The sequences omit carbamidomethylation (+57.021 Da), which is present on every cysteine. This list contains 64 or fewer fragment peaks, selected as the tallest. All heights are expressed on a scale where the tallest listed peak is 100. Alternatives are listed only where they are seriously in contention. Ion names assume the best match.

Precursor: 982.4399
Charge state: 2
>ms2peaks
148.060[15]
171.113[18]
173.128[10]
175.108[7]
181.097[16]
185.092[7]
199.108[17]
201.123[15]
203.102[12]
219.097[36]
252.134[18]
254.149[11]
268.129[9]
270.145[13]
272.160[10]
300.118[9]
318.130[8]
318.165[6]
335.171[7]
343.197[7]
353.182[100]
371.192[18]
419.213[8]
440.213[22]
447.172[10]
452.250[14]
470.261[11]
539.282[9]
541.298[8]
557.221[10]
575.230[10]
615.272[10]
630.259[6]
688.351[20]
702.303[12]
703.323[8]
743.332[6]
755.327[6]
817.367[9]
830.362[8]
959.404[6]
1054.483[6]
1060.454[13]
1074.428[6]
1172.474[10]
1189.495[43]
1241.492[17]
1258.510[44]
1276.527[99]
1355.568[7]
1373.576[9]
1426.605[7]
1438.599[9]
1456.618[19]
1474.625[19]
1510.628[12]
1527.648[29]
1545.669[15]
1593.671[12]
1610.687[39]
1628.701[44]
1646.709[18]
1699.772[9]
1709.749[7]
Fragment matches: {"y1": 148.060, "y2": 219.097, "y3": 318.165, "y4": 419.213, "y7": 688.351, "b2": 203.102, "b3": 318.130, "b4": 447.172, "b6": 575.230, "b7": 703.323, "b8": 817.367, "b10": 1060.454, "b11": 1189.495, "b12": 1276.527, "b13": 1373.576, "b14": 1474.625, "b15": 1545.669, "b16": 1646.709, "b2-H2O": 185.092, "b3-H2O": 300.118, "b6-H2O": 557.221, "b11-NH3": 1172.474, "b12-H2O": 1258.510, "b12-NH3(2+)": 630.259, "b13-H2O": 1355.568, "b14-H2O": 1456.618, "b15-H2O": 1527.648, "b16-H2O": 1628.701, "a2": 175.108, "internal VA": 171.113, "internal TV-CO": 173.128, "internal PT-H2O": 181.097, "internal PT": 199.108, "internal TV": 201.123, "internal PTA-H2O": 252.134, "internal ATV-H2O": 254.149, "internal PTA": 270.145, "internal ATV": 272.160, "internal ATVA": 343.197, "internal PTAT": 371.192, "internal PTATV": 470.261, "internal PTATVA": 541.298}
ID: TTDEGAKNNEESPTATVAE
Confidence in the match: confident, 99%
Also possible: n/a
Calculated monoisotopic mass: 1962.8654 Da
Intensity explained: 68%
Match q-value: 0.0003
Organism: Homo sapiens
Order not fixed by the main ion series: G5-A6, N9-E10

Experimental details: This one is from Homo sapiens. The peptides come from proteins digested with Glu-C. The spectra were recorded on Q Exactive. Fragment m/z values are singly charged equivalents where a charge could be assigned, and as recorded otherwise.